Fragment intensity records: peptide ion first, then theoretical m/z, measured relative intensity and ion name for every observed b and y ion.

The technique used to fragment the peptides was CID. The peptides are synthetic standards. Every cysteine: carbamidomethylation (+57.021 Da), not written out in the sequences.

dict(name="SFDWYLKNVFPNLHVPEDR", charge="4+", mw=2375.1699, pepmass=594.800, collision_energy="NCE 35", peak_list=[(714.697, 100, "y17+++"), (538.778, 36, "y9++"), (612.312, 16, "y10++"), (577.287, 12, "b9++"), (614.328, 9, "y15+++"), (676.355, 9, "y16+++"), (718.868, 9, "y12++"), (522.279, 5, "y13+++"), (763.720, 4, "y18+++"), (650.822, 4, "b10++"), (661.846, 3, "y11++"), (516.241, 3, "y4"), (235.108, 3, "b2"), (559.974, 3, "y14+++"), (527.753, 2, "b8++"), (350.135, 2, "b3"), (1153.568, 2, "b9"), (408.544, 2, "y10+++"), (615.310, 2, "y5"), (290.146, 2, "y2"), (359.521, 2, "y9+++"), (1054.499, 2, "b8"), (812.361, 2, "b6"), (536.214, 2, "b4"), (490.251, 1, "y8++"), (782.915, 1, "y13++"), (752.369, 1, "y6"), (699.277, 1, "b5"), (699.348, 1, "b11++"), (470.732, 1, "b7++"), (940.456, 1, "b7"), (653.337, 1, "b16+++"), (756.370, 1, "b12++"), (175.119, 1, "y1"), (308.158, 1, "y5++"), (441.567, 1, "y11+++"), (920.989, 1, "y15++"), (419.188, 1, "y3"), (258.624, 1, "y4++"), (839.457, 1, "y14++"), (1300.636, 1, "b10"), (881.441, 1, "b14++"), (696.351, 1, "b17+++"), (865.453, 1, "y7"), (979.496, 1, "y8"), (979.502, 1, "b16++"), (1076.548, 1, "y9"), (376.688, 1, "y6++"), (433.230, 1, "y7++"), (479.581, 1, "y12+++"), (327.170, 1, "y8+++"), (251.461, 1, "y6+++"), (1044.023, 1, "b17++"), (289.156, 1, "y7+++"), (210.098, 1, "y3++"), (1223.617, 1, "y10"), (1071.542, 1, "y17++"), (1101.536, 1, "b18++")])

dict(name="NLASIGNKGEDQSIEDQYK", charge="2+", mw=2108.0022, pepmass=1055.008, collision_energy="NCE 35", peak_list=[(1099.538, 100, "b11"), (1311.570, 90, "y11"), (1010.479, 85, "y8"), (1610.729, 48, "y14"), (882.420, 43, "y7"), (1671.782, 38, "b16"), (682.304, 35, "y5"), (553.262, 33, "y4"), (1125.506, 32, "y9"), (1553.708, 28, "y13"), (941.445, 28, "y17++"), (981.956, 26, "b18++"), (438.235, 26, "y3"), (984.511, 25, "b10"), (805.868, 21, "y14++"), (1427.713, 20, "b14"), (1439.665, 19, "y12"), (1227.596, 19, "b12"), (1254.548, 17, "y10"), (862.410, 16, "y15++"), (855.468, 15, "b9"), (798.447, 14, "b8"), (1810.845, 13, "y16"), (795.388, 12, "y6"), (905.926, 11, "y16++"), (1723.813, 11, "y15"), (670.352, 10, "b7"), (556.309, 9, "b6"), (1556.755, 9, "b15"), (997.987, 8, "y18++"), (1314.628, 7, "b13"), (1799.841, 7, "b17"), (836.395, 6, "b16++"), (714.360, 6, "b14++"), (720.336, 6, "y12++"), (777.358, 5, "y13++"), (310.176, 5, "y2"), (386.203, 3, "b4"), (656.289, 3, "y11++"), (1962.904, 2, "b18"), (299.171, 2, "b3"), (499.287, 2, "b5"), (900.424, 1, "b17++"), (550.273, 1, "b11++"), (428.238, 1, "b9++"), (614.302, 1, "b12++"), (563.257, 1, "y9++"), (492.759, 1, "b10++")])

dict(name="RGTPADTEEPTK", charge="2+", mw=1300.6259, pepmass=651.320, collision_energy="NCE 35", peak_list=[(957.427, 100, "b9"), (598.294, 59, "b6"), (828.385, 48, "b8"), (345.213, 41, "y3"), (704.346, 39, "y6"), (474.256, 16, "y4"), (1155.528, 11, "b11"), (248.160, 6, "y2"), (699.342, 5, "b7"), (987.463, 4, "y9"), (483.267, 4, "b5"), (1145.532, 3, "y11"), (315.178, 3, "b3"), (819.373, 2, "y7"), (603.298, 2, "y5"), (1054.480, 1, "b10"), (214.130, 1, "b2"), (1088.511, 1, "y10"), (578.267, 1, "b11++"), (527.744, 1, "b10++"), (494.235, 1, "y9++"), (479.217, 1, "b9++"), (890.410, 1, "y8"), (350.175, 1, "b7++"), (414.696, 1, "b8++"), (412.230, 1, "b4"), (544.759, 1, "y10++"), (573.270, 1, "y11++"), (410.190, 1, "y7++")])